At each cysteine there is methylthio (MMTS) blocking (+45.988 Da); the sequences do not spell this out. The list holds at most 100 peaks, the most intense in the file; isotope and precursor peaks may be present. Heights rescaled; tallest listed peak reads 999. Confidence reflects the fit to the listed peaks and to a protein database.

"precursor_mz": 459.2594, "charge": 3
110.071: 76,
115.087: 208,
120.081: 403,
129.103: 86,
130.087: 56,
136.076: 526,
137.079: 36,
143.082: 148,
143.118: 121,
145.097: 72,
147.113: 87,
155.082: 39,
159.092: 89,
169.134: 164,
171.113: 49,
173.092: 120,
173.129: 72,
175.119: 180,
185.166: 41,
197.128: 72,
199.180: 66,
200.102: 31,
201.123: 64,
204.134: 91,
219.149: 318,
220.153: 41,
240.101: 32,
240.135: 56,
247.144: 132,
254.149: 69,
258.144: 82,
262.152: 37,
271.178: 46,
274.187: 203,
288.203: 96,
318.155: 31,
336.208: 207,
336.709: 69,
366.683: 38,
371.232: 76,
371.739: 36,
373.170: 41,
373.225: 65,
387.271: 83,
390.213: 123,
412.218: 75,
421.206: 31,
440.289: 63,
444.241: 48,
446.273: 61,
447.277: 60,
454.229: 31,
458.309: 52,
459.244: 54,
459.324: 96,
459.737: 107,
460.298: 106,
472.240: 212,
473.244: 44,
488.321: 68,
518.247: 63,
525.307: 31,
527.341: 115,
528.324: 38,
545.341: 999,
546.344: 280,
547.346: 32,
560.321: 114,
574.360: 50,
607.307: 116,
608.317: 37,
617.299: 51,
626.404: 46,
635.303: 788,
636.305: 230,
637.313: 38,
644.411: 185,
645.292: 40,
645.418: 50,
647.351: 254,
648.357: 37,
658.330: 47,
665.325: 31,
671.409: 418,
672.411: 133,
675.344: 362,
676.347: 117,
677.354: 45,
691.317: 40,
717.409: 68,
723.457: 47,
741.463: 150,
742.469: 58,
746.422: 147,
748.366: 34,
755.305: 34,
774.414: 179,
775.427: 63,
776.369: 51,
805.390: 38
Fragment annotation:
- y(1)+, 175.119
- y(2)+, 288.203
- y(3)+, 387.271
- y(4)+, 488.321
- y(5)+, 545.341
- y(6)+, 644.411
- y(7)+, 741.463
- y(7)++, 371.232
- b(2)+, 258.144
- b(3)+, 373.170
- b(4)+, 472.240
- b(5)+, 635.303
- b(5)++, 318.155
- b(6)++, 366.683
- y(2)-NH3+, 271.178
- y(6)-H2O+, 626.404
- y(7)-H2O+, 723.457
- b(2)-H2O+, 240.135
- b(4)-H2O+, 454.229
- b(5)-H2O+, 617.299
- a(5)+, 607.307
- int. PVG, 254.149
- immonium Y, 136.076
- immonium Y 13C, 137.079
- b(4)+ 13C, 473.244
- y(5)+ 13C, 546.344
- y(5)+ 13C2, 547.346
- b(5)+ 13C, 636.305
- b(5)+ 13C2, 637.313
- y(6)+ 13C, 645.418
- y(7)+ 13C, 742.469
Plausible peptides:
* KEDVYPVGTVLR: 0.99
Formula: C62H102N16O19; Explained intensity: 41%; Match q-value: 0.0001; Protein: C4b-binding protein alpha chain (C4bpa, Q63514); Protein's organism: Rattus norvegicus; Precursor neutral mass: 1374.756 Da

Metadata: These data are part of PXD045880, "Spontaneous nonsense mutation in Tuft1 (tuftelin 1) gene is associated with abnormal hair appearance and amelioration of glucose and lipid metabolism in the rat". The sample is from Rattus norvegicus. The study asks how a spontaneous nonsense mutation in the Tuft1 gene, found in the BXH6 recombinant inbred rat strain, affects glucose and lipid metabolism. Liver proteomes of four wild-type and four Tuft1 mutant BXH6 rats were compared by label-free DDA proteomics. Sample details: strain: BXH6 recombinant inbred; material: liver; genotype: Tuft1 nonsense mutant. The protease used was trypsin. Acquired on Orbitrap Exploris 480 with HCD.